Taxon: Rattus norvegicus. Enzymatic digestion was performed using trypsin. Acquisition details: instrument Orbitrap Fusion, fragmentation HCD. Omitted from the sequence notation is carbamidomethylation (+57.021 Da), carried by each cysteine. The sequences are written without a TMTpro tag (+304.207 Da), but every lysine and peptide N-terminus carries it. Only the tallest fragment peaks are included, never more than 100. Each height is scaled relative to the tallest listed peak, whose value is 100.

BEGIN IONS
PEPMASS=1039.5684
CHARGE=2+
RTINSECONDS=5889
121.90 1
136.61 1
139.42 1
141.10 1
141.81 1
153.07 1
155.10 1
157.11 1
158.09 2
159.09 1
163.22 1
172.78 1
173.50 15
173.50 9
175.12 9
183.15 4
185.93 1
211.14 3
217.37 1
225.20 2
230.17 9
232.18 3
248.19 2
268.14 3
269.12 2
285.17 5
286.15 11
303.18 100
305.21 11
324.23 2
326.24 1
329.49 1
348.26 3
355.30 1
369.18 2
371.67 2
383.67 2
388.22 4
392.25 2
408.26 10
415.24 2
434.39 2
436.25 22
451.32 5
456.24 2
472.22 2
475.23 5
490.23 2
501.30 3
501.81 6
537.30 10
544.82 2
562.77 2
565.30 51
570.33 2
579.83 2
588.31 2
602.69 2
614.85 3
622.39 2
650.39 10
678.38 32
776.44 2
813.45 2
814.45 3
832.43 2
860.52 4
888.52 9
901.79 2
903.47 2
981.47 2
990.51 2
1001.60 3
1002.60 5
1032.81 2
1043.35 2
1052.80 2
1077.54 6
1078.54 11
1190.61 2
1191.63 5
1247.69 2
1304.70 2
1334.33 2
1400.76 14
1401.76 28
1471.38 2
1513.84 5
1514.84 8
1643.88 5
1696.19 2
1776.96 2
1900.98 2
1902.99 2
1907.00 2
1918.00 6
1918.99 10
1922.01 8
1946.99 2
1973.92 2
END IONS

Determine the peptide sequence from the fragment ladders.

A precursor at m/z 1039.5684 with charge 2+ means a neutral mass of 2077.122 Da.

y ladder, starting at 19.018 for water plus a proton, read from the C-terminus:
y1 175.12: +156.10 = R
y2 303.18: +128.06 = Q
y4 475.23: +172.05 = possibly D + G (order not shown)
y5 588.31: +113.08 = L/I
y7 832.43: +244.12 = possibly F + P, or L/I + M (order not shown)
y8 903.47: +71.04 = A
y9 990.51: +87.04 = S
y10 1077.54: +87.03 = S
y11 1190.61: +113.07 = L/I
y13 1400.76: +210.15 = possibly L/I + P (order not shown)
y14 1513.84: +113.08 = L/I
Interval from the last y ion to the full peptide (MH+): 564.29 = possibly E + M, after taking off the terminal +304.21 (order not shown)

b series read N-terminus first; origin at a proton (1.007):
b1 436.25: +435.24 = M with the terminal +304.21
b2 565.30: +129.05 = E
b3 678.38: +113.08 = L/I
b5 888.52: +210.14 = possibly L/I + P (order not shown)
b6 1001.60: +113.08 = L/I

Reading, N- to C-terminus: MEL(210.14 Da)LSSA(244.12 Da)L(172.05 Da)QR (unresolved stretches are given as masses). Any L could be I.

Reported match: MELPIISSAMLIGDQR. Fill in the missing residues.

210.14: PI, 210.137 by calculation
244.12: ML, 244.125 by calculation
172.05: GD, 172.048 by calculation
Its calculated mass is 2077.124 Da, and the precursor gives 2077.122.

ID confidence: confident
Annotated peaks: 157.11 y(1)-H2O; 158.09 y(1)-NH3; 175.12 y(1); 183.15 int. LP-CO; 211.14 int. LP; 285.17 y(2)-H2O; 286.15 y(2)-NH3; 303.18 y(2); 305.21 whole tag; 324.23 int. LPI; 408.26 a(1); 436.25 b(1); 475.23 y(4); 537.30 a(2); 565.30 b(2); 588.31 y(5); 650.39 a(3); 678.38 b(3); 832.43 y(7); 860.52 a(5); 888.52 b(5); 903.47 y(8); 990.51 y(9); 1001.60 b(6); 1077.54 y(10); 1190.61 y(11); 1400.76 y(13); 1513.84 y(14); 1514.84 y(14) 13C